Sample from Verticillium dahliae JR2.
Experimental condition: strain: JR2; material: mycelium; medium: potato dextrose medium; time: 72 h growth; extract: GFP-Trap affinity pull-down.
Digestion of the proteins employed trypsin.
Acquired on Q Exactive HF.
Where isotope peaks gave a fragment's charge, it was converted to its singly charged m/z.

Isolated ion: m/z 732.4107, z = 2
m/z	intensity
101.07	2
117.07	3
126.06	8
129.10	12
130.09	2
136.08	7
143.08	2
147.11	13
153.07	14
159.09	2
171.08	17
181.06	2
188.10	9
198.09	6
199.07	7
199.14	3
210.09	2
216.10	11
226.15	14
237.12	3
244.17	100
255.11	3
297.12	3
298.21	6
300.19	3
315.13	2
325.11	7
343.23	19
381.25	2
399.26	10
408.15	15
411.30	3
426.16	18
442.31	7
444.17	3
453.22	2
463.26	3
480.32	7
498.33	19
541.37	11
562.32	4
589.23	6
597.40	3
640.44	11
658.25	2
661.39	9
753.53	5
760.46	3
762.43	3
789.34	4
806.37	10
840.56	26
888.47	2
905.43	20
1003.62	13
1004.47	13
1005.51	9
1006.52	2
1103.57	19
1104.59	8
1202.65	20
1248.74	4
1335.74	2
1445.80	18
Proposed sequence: QSGSTYSLVVVVPK - 0.99
Modified residues: none
Elemental formula: C66H110N16O21
Calculated monoisotopic mass: 1462.8031 Da
Precursor error: +2.5 ppm
Cleavages seen: 11 of 13
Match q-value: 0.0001
Peak labels:
244.17: y2
840.56: y8
905.43: b9-18
1202.65: b12-18
343.23: y3
1103.57: b11-18
226.15: y2-18
1003.62: y9
147.11: y1
129.10: y1-18
541.37: y5
216.10: b2
640.44: y6
399.26: int SLVV
806.37: b8-18
188.10: a2
1005.51: b10-17
199.07: b2-17
136.08: immonium Y
442.31: y4
198.09: b2-18
298.21: int VVV
753.53: y7
1248.74: y12
300.19: int SLV
411.30: int LVVV
199.14: int VV
444.17: b5-17
255.11: b3-18
463.26: int YSLV
130.09: y1-17
101.07: a1
1335.74: y13